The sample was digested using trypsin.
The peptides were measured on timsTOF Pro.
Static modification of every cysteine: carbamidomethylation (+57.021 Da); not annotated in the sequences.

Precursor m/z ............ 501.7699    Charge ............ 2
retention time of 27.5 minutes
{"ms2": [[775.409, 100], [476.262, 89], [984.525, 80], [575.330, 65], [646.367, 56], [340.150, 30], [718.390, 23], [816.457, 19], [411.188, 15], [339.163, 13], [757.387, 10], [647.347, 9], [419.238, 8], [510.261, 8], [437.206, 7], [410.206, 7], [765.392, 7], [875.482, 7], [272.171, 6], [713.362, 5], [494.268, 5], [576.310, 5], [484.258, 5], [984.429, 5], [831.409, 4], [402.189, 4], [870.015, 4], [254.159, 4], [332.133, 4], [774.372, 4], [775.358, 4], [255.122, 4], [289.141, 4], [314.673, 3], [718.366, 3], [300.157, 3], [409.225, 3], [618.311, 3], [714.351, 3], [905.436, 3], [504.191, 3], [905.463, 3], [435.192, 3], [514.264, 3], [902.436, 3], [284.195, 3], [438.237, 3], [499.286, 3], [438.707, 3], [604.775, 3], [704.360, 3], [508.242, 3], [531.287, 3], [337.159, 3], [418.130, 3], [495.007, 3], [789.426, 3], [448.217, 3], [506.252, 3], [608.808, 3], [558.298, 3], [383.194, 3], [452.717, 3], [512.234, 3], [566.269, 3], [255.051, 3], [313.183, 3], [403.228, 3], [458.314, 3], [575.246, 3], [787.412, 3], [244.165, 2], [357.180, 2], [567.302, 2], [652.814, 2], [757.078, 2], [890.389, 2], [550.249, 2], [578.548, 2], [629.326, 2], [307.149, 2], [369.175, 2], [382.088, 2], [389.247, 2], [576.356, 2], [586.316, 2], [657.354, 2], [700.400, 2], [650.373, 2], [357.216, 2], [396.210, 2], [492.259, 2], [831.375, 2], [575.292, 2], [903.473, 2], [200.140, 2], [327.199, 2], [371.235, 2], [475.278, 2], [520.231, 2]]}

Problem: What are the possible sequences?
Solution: QVEAVGFPR [0.99]

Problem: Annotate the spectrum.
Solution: 200.140 -> a2; 254.159 -> y2-H2O; 272.171 -> y2; 300.157 -> internal-VEA; 339.163 -> b3-H2O; 340.150 -> b3-NH3; 357.180 -> b3; 410.206 -> b4-H2O; 411.188 -> b4-NH3; 419.238 -> y3; 476.262 -> y4; 558.298 -> y5-NH3; 575.330 -> y5; 646.367 -> y6; 713.362 -> b7-H2O; 714.351 -> b7-NH3; 775.409 -> y7

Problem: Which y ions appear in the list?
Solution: y2, y3, y4, y5, y6 and y7.

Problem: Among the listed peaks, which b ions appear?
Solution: b3.

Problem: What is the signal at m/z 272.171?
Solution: For m/z 272.171, the assignment is y2: the last 2 residues (PR), charge 1+.